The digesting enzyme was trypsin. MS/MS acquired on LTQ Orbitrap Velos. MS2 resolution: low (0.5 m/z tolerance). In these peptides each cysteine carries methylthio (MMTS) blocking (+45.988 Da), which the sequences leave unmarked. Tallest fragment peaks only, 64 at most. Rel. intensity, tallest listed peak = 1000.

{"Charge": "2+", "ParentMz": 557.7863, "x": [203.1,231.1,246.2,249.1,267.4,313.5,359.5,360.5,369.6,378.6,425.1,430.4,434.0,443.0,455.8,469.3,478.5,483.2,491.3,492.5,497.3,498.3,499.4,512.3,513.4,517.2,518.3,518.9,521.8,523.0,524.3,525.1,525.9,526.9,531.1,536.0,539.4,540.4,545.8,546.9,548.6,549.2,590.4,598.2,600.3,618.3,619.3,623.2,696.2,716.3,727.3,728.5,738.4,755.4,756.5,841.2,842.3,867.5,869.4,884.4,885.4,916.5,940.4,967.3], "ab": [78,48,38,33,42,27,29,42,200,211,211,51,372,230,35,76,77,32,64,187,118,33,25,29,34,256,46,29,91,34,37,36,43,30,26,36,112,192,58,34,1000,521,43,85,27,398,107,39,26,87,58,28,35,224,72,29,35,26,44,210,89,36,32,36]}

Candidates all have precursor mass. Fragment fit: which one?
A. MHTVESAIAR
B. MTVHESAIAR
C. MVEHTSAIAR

Candidate C.

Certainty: almost certain
Matched peaks: a2 (203.1); b2 (231.1); y2 (246.2); b7^2 or y7^2 (378.6); y4 (430.4); y8^2 (443.0); y9^2 (492.5); b4 (497.3); b4+i (498.3); y5 (517.2); y5+i (518.3); precursor-18^2 (548.6); b5 (598.2); y6-18 (600.3); y6 (618.3); y6+i (619.3); y7 (755.4); y7+i (756.5); y8-17 (867.5); b8 (869.4); y8 (884.4); y8+i (885.4); b9 (940.4)